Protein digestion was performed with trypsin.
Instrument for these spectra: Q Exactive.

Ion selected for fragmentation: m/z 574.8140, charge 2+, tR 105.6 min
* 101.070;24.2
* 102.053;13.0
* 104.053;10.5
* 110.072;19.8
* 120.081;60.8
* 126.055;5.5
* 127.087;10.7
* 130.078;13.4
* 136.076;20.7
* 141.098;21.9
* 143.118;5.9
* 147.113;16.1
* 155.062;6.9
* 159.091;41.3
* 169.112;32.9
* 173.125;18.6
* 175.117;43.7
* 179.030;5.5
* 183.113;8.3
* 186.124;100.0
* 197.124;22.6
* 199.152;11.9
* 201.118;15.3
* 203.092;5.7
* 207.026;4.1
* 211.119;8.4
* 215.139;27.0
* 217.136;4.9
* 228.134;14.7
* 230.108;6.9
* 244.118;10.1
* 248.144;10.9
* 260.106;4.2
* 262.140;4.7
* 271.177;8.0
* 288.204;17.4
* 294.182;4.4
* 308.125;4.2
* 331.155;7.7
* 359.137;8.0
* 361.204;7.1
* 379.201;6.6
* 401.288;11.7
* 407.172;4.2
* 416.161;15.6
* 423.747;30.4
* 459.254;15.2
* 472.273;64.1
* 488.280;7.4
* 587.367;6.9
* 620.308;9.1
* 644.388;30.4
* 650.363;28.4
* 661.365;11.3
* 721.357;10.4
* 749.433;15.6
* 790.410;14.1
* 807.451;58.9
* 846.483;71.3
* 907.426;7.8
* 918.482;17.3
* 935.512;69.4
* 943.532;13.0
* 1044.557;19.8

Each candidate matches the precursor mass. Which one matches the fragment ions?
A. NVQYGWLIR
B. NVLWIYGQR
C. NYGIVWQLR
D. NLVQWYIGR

Option A. Totals of matched b and y ions: 7 for A, 3 for B, 2 for C and 2 for D.

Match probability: 0.99
Interpreted peaks: 101.070 is imm. Q; 136.076 is imm. Y; 159.091 is imm. W; 175.117 is y1; 186.124 is a2; 271.177 is y2-NH3; 288.204 is y2; 401.288 is y3; 407.172 is YGW internal; 587.367 is y4; 644.388 is y5; 807.451 is y6; 918.482 is y7-NH3; 935.512 is y7
Probable second peptide in the scan: GC[Methylthio]PPVFNTLR (2+), giving 207.026 is b2; 650.363 is y5; 749.433 is y6; 846.483 is y7; 943.532 is y8